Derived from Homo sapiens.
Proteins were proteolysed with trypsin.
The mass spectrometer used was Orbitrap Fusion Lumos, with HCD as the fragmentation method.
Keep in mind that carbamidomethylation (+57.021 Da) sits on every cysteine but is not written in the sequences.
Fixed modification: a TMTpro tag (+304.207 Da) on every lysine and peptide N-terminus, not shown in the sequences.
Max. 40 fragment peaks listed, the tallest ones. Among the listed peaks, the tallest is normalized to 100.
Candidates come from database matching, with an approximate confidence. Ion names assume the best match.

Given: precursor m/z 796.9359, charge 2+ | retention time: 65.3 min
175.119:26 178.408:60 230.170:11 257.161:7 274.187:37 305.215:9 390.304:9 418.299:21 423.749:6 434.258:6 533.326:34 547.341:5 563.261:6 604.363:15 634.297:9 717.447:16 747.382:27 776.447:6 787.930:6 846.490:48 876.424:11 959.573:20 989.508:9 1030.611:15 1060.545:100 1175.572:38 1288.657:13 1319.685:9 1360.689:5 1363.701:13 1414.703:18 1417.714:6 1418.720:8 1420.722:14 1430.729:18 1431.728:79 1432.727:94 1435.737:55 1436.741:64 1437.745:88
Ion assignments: 175.119 (y1), 274.187 (y2), 563.261 (y4), 634.297 (y5), 747.382 (y6), 876.424 (y7), 989.508 (y8), 1060.545 (y9), 1175.572 (y10), 418.299 (b1), 533.326 (b2), 604.363 (b3), 717.447 (b4), 846.490 (b5), 959.573 (b6), 1030.611 (b7), 1319.685 (b9), 257.161 (y2-NH3), 390.304 (a1), 787.930 (p-H2O++), 305.215 (whole tag)
Match: LDALEIACEVR
Match probability: 99%
Modifications: only the fixed ones
Formula: C62[13C]7H118N16[15N]2O22S
Calculated monoisotopic mass: 1591.8564 Da
Backbone bonds with an ion: 9 of 10
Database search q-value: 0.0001
Protein: Coiled-coil and C2 domain-containing protein 1A (CC2D1A, Q6P1N0)
Order not shown by the fragments: C8-E9